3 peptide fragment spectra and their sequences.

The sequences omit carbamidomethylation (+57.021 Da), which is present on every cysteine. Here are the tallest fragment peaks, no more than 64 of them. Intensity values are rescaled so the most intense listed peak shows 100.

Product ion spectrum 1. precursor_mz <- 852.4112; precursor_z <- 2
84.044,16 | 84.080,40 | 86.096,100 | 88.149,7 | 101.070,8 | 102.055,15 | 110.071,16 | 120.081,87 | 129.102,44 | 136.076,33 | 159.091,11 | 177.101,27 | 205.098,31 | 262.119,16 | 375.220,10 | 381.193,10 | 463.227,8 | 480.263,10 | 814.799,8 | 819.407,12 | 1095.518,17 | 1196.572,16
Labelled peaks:
86.096	imm. L/I
120.081	imm. F
129.102	y1-H2O
84.080	imm. K-NH3
205.098	b2
177.101	a2
1095.518	y9
84.044	imm. E-H2O
262.119	b3
1196.572	y10
102.055	imm. E
819.407	y7
375.220	y3
Match: GFGFVTFESEDIVEK, probability 90%
Modified residues: none
Mass error: -0.7 ppm

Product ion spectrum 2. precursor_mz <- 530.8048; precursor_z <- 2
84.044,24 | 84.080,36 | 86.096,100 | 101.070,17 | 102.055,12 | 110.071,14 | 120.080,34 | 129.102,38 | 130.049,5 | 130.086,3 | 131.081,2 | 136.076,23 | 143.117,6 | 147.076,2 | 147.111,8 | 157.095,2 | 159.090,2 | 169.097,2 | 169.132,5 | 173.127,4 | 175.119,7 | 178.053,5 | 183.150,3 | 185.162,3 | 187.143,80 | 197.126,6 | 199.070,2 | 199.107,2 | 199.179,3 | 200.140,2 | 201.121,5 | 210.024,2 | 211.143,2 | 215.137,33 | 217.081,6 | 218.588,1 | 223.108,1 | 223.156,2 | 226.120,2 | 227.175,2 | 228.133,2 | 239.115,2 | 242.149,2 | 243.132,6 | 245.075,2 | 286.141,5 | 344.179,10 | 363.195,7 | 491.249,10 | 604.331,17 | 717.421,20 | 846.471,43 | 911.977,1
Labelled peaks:
86.096	imm. L/I
187.143	a2
846.471	y7
215.137	b2
84.044	imm. E-H2O
717.421	y6
604.331	y5
101.070	imm. Q
102.055	imm. E
344.179	b3
491.249	y4
363.195	y3
175.119	y1
243.132	internal LE
197.126	b2-H2O
199.179	internal LL-CO
242.149	internal LQ
227.175	internal LL
Match: TLELLQSTR, probability 99%
Modified residues: none
Mass error: +2.5 ppm

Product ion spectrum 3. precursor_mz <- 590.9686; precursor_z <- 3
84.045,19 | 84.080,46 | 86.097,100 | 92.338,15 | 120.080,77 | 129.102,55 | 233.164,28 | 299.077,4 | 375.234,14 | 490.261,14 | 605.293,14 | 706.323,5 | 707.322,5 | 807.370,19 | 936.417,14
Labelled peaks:
86.097	imm. L/I
120.080	imm. F
233.164	a2
807.370	y7
84.045	imm. E-H2O
605.293	y5
936.417	y8
375.234	y3
490.261	y4
706.323	y6
Match: LFIGGLSFETTDDSLR, probability 90%
Modified residues: none
Mass error: +0.2 ppm

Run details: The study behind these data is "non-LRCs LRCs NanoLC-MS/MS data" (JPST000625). Species of origin: Mus musculus. Proteins were digested with trypsin. Tandem mass spectra were obtained on Q Exactive.